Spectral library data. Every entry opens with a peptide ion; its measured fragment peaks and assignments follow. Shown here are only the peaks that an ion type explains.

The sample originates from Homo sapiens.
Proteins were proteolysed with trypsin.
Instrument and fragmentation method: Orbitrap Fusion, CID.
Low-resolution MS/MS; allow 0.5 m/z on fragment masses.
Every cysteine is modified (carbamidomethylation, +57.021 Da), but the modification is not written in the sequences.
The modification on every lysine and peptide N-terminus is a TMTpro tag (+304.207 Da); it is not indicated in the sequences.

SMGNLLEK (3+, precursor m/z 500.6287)
> 404.08 120 (y4^2 or b5^2)
> 451.28 195 (y1)
> 452.28 61 (y1 M+1)
> 460.85 999 (y5^2 or b6^2)
> 494.48 444 (p-H2O^3)
> 525.11 160 (b7^2)
> 580.39 233 (y2 or b3)
> 693.35 25 (y3)
> 807.47 101 (b5)
> 808.43 33 (b5 M+1)
Assignment confidence: 0.98